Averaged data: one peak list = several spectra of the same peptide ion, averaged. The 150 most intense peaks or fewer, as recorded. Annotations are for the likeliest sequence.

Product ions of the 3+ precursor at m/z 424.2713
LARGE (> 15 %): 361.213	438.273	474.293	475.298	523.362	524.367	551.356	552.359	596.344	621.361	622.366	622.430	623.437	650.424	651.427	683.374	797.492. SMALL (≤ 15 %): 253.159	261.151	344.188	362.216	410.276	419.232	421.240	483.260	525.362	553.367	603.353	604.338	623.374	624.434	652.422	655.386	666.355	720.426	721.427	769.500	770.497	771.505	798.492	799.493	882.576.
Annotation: 361.21: y3 +VSR; 474.29: y4 +L; 621.36: y5 +F; 720.43: y6 +V; 438.27: b4; 551.36: b5 +L; 650.42: b6 +V; 797.49: b7 +F; 344.19: y3-NH3; 603.35: y5-H2O; 604.34: y5-NH3; 253.16: b2-NH3; 410.28: a4; 523.36: a5; 622.43: a6; 769.50: a7; 261.15: int(FL); 362.22: y3 isotope; 475.30: y4 isotope; 524.37: a5 isotope; 525.36: a5 2nd isotope; 552.36: b5 isotope; 553.37: b5 2nd isotope; 622.37: y5 isotope; 623.37: y5 2nd isotope; 623.44: a6 isotope; 624.43: a6 2nd isotope; 651.43: b6 isotope; 652.42: b6 2nd isotope; 721.43: y6 isotope; 770.50: a7 isotope; 771.51: a7 2nd isotope; 798.49: b7 isotope; 799.49: b7 2nd isotope
Match: LRPALVFLVSR
Match confidence: confident
Mods: none; Bonds covered: 5 of 10; Residues whose order the peaks leave open: L1-A4, V9-R11

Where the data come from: Organism of origin: Zea mays. Fragment ions were generated by CID.